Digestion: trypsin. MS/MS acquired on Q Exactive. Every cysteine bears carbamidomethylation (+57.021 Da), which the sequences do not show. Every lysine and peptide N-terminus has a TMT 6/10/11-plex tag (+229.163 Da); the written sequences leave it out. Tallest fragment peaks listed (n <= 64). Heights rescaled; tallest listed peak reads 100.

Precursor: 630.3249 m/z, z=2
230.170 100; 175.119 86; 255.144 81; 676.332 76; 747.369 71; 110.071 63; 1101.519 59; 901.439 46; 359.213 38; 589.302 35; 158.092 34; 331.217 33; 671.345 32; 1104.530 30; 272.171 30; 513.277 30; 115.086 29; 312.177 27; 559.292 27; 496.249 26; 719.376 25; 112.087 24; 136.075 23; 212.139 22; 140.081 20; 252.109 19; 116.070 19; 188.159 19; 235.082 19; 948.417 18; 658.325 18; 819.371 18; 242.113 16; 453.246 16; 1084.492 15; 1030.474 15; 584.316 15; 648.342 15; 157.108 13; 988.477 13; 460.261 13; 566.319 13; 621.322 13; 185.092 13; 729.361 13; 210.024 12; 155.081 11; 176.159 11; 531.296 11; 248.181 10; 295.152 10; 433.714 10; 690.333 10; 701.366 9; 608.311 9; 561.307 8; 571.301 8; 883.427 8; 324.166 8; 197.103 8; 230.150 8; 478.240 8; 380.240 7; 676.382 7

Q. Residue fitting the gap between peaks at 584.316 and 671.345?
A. Gap: 87.029 | Match: serine (S) | Residue mass: 87.032

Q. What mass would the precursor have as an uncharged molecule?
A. With 1.00728 as the proton mass, (m/z − 1.00728) × 2 = 1258.635 Da.

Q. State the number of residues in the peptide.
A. It contains 10 residues.

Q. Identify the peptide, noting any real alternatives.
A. ETESAPGSPR (prob. 0.99)

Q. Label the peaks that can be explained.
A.
mz,ion
112.087,imm R-NH3
155.081,int. PG
157.108,y(1)-H2O
158.092,y(1)-NH3
175.119,y(1)
185.092,int. SP
230.170,whole tag
242.113,int. PGS
255.144,y(2)-NH3
272.171,y(2)
331.217,a(1)
359.213,b(1)
460.261,b(2)
496.249,y(5)-NH3
513.277,y(5)
561.307,a(3)
584.316,y(6)
589.302,b(3)
621.322,p-H2O++
648.342,a(4)
658.325,b(4)-H2O
671.345,y(7)
676.332,b(4)
719.376,a(5)
729.361,b(5)-H2O
747.369,b(5)
883.427,b(7)-H2O
901.439,b(7)
988.477,b(8)

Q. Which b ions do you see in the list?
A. b1, b2, b3, b4, b5, b7 and b8.

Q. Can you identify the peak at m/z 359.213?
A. You are looking at b(1) at m/z 359.213, which corresponds to the first residue (E), charge 1+.